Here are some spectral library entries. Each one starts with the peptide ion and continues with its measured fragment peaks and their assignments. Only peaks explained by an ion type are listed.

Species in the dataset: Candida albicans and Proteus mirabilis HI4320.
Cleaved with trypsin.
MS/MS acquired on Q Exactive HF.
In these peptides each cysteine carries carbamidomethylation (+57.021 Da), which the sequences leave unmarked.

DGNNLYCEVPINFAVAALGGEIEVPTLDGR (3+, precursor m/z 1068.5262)
120.0809 72 F immonium
136.0756 24 Y immonium
169.1328 10 internal VP-CO
171.1126 15 internal AV
175.1187 21 y1
183.1496 21 internal PI-CO
197.1282 9 internal VP
199.1071 9 internal PT
211.1438 13 internal PI
232.1405 87 y2
234.1243 8 internal NF-CO
242.1511 9 internal AVA
244.0918 8 internal GGE
262.1190 18 internal NF
325.1856 64 internal PIN
333.1556 13 internal NFA
347.1686 14 y3
357.1734 8 internal LGGE
389.1500 10 internal CEV
401.1410 14 b4
427.2162 8 internal EVPT
472.2527 21 internal PINF
497.2034 9 b5-NH3
514.2246 27 b5
543.2910 20 y5-H2O
640.3467 8 y6-H2O
641.3257 13 y6-NH3
642.3557 18 internal PINFAV
658.3508 100 y6
660.2592 13 b6-NH3
677.2804 10 b6
757.4272 39 y7
886.4579 38 y8
999.5383 34 y9
1047.4019 8 b9-H2O
1048.4043 24 b9-NH3
1065.4248 24 b9
1128.5836 9 y10
1185.6128 25 y11
1242.6302 62 y12
1497.7805 10 y15
Conf.: secure, 99%